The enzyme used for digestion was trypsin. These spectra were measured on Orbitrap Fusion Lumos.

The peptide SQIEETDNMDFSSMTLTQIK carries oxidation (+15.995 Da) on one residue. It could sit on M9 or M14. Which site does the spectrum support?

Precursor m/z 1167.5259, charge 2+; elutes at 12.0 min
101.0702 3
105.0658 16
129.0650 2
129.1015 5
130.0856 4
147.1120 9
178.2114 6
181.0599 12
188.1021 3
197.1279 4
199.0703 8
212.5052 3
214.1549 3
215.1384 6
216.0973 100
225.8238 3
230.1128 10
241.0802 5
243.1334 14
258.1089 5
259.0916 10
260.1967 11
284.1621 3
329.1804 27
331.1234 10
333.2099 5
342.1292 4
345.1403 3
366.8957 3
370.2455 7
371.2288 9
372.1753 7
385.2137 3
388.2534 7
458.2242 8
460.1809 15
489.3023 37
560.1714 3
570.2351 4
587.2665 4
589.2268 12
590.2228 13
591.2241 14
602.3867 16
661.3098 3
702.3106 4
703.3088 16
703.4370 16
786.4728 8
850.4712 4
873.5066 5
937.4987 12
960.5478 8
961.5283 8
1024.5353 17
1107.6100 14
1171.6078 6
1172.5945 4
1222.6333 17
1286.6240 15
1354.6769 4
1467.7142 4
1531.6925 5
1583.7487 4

The peptide is SQIEETDNMDFSSM[+15.9949]TLTQIK, with the modification on M14. Ion(s) y8 at 937.4987, y9 at 1024.5353 and y11 at 1286.6240: match for M14, no match for M9.

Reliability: near certain
Fragment assignments: 147.1120 is y1 | 260.1967 is y2 | 388.2534 is y3 | 489.3023 is y4 | 602.3867 is y5 | 703.4370 is y6 | 850.4712 is y7 | 937.4987 is y8 | 1024.5353 is y9 | 1171.6078 is y10 | 1286.6240 is y11 | 1531.6925 is y13 | 216.0973 is b2 | 329.1804 is b3 | 458.2242 is b4 | 587.2665 is b5 | 129.1015 is y1-H2O | 130.0856 is y1-NH3 | 370.2455 is y3-H2O | 371.2288 is y3-NH3 | 786.4728 is y7-CH4SO | 873.5066 is y8-CH4SO | 1107.6100 is y10-CH4SO | 1222.6333 is y11-CH4SO | 1467.7142 is y13-CH4SO | 199.0703 is b2-NH3 | 570.2351 is b5-NH3 | 188.1021 is a2 | 197.1279 is internal-TL-H2O | 215.1384 is internal-TL | 230.1128 is internal-TQ | 241.0802 is internal-EE-H2O | 243.1334 is internal-IE | 259.0916 is internal-EE | 331.1234 is internal-TDN | 372.1753 is internal-IEE | 101.0702 is imm Q